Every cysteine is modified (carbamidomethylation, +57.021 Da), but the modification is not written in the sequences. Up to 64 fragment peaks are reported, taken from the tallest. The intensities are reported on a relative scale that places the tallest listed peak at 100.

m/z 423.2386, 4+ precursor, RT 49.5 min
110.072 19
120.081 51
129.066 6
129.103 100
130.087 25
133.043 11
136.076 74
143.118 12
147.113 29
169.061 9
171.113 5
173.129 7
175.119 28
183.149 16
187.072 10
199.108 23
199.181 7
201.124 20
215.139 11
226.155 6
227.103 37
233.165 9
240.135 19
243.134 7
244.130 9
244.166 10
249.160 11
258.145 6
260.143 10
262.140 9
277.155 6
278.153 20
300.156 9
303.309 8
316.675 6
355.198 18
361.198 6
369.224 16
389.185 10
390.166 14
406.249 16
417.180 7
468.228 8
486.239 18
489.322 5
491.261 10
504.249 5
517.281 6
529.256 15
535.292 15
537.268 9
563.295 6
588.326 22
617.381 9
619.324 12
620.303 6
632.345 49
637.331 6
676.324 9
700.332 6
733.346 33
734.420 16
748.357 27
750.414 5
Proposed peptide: KKPEYLEGLPEKMK
Est. probability: 90%
Other contenders: n/a
PTMs: none
Formula: C77H128N18O22S
Theoretical neutral mass: 1688.9171 Da
Matched intensity: 41%
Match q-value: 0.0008
Order not shown by the fragments: P3-L9
Ion assignments: 147.11 (y1), 278.15 (y2), 406.25 (y3), 535.29 (y4), 632.35 (y5), 316.68 (y5(2+)), 129.10 (b2(2+)), 130.09 (y1-17), 260.14 (y2-18), 517.28 (y4-18), 300.16 (int(LEG)), 355.20 (int(KPE)), 389.19 (int(EKM)), 390.17 (int(PEY)), 486.24 (int(PEKM)), 136.08 (immonium Y)

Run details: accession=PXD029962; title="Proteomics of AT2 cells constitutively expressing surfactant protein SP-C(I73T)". Biological source: Mus musculus. The sample: strain: C57BL/6J; material: isolated lung alveolar type 2 cells; genotype: Sftpc I73T knock-in with Emc3 deletion in AT2 cells (I73T/CreERT;Emc3 flox/flox). Protease for the digest: trypsin. Data were collected with HCD fragmentation on Q Exactive HF.